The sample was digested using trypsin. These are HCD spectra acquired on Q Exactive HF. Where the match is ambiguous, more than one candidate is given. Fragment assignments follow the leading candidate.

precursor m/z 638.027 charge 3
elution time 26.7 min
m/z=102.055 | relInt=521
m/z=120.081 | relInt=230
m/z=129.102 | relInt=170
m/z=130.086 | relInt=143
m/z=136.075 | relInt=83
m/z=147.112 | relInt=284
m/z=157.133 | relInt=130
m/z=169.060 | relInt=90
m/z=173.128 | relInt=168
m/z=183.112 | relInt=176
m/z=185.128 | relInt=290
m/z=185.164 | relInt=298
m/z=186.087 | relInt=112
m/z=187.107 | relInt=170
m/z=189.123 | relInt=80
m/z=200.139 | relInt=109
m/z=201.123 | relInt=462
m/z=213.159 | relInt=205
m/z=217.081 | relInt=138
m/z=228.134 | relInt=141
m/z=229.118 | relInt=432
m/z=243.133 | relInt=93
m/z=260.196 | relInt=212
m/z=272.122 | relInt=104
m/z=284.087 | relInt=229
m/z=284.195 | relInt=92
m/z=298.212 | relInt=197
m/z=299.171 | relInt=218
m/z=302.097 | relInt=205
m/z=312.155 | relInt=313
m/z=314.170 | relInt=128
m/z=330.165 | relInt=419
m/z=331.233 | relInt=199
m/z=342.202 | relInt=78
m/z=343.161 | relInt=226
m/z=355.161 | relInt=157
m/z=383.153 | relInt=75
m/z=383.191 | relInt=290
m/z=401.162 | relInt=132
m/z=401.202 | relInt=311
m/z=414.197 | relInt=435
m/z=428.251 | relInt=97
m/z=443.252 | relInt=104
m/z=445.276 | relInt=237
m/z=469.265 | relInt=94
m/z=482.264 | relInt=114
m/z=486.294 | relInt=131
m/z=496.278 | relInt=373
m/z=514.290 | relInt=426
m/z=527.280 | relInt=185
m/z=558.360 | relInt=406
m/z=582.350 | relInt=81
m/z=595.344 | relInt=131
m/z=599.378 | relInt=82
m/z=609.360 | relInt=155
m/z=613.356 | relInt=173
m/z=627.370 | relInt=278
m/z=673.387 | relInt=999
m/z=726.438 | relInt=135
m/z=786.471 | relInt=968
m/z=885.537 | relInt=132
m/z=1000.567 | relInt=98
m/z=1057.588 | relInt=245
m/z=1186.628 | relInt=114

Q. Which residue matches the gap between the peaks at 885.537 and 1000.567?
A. The gap comes to 115.030. The residue that fits is aspartate (D), residue mass 115.027.

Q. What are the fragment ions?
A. 147.112 [y1], 260.196 [y2], 331.233 [y3], 445.276 [y4], 558.360 [y5], 673.387 [y6], 786.471 [y7], 885.537 [y8], 1000.567 [y9], 1057.588 [y10], 1186.628 [y11], 201.123 [b2], 330.165 [b3], 443.252 [b4], 514.290 [b5], 627.370 [b6], 726.438 [b7], 129.102 [y1-H2O], 130.086 [y1-NH3], 428.251 [y4-NH3], 183.112 [b2-H2O], 312.155 [b3-H2O], 496.278 [b5-H2O], 609.360 [b6-H2O], 173.128 [a2], 486.294 [a5], 599.378 [a6], 157.133 [LA-CO internal], 185.128 [LA internal], 185.164 [LV-CO internal], 186.087 [NA internal], 200.139 [LN-CO internal], 213.159 [LV internal], 217.081 [SE internal], 228.134 [LN internal], 229.118 [VE internal], 243.133 [EL internal], 272.122 [GDV internal], 284.087 [EGD-H2O internal], 284.195 [ALV internal], 298.212 [LAL internal], 299.171 [LNA internal], 302.097 [EGD internal], 314.170 [ELA internal], 342.202 [LVE internal], 343.161 [DLN internal], 401.162 [VEGD internal], 401.202 [SELA internal], 414.197 [DLNA internal], 102.055 [Imm-E]

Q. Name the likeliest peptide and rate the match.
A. {"LSELALVEGDVIDLNALK": "99%"}

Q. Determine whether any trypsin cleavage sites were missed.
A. No missed sites.

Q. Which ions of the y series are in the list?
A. y1, y2, y3, y4, y5, y6, y7, y8, y9, y10 and y11.

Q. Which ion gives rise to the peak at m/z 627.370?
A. At m/z 627.370 the ion is b6, which denotes the first 6 residues (LSELAL), charge 1+.

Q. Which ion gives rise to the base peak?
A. That peak, m/z 673.387, is y6: the last 6 residues (DLNALK), charge 1+.